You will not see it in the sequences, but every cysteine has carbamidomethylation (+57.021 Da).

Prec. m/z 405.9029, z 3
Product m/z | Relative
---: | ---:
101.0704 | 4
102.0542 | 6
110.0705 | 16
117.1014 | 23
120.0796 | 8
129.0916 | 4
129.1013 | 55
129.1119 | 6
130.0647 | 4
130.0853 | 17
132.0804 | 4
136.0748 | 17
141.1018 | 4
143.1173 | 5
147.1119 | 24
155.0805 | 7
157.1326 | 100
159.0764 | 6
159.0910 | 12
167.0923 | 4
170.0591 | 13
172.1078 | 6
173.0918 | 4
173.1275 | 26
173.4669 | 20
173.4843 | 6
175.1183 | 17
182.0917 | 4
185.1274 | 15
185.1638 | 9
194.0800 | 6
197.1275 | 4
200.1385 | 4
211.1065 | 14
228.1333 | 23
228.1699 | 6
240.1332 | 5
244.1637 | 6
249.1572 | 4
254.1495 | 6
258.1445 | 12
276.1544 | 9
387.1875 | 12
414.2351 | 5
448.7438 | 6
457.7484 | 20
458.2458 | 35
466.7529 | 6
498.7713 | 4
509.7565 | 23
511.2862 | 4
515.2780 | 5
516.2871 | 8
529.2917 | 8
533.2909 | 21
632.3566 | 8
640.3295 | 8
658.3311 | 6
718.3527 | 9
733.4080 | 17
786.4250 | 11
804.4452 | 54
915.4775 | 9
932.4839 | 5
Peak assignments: 147.1119 -> y1 +K, 276.1544 -> y2 +E, 533.2909 -> y4 +KE, 632.3566 -> y5 +V, 733.4080 -> y6 +T, 804.4452 -> y7 +A, 466.7529 -> y8(2+) +Q, 516.2871 -> y9(2+) +V, 185.1274 -> b2 +AI, 129.1013 -> y1-18, 130.0853 -> y1-17, 258.1445 -> y2-18, 387.1875 -> y3-18, 515.2780 -> y4-18, 786.4250 -> y7-18, 915.4775 -> y8-17, 457.7484 -> y8-18(2+), 458.2458 -> y8-17(2+), 157.1326 -> a2, 155.0805 -> internal AT-18, 173.0918 -> internal AT, 200.1385 -> internal VQ-28, 228.1333 -> internal VQ, 228.1699 -> internal VK, 101.0704 -> Q immonium, 102.0542 -> E immonium
Proposed peptides:
1) AIVQATVKEEK [99%]
Monoisotopic mass: 1214.6871 Da
Mass error: -0.1 ppm
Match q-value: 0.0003
Precursor neutral mass: 1214.687 Da
Residues the ladder does not order: A1-I2, K8-E9

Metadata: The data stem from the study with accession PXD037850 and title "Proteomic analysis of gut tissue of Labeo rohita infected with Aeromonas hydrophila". The sample was obtained from Labeo rohita. Sample details: material: intestine tissue; treatment: vehicle (PBS injection); time: 48 hours post infection. Digestion of the proteins employed trypsin. Mass spectrometer: Orbitrap Fusion. Fragmentation method: HCD.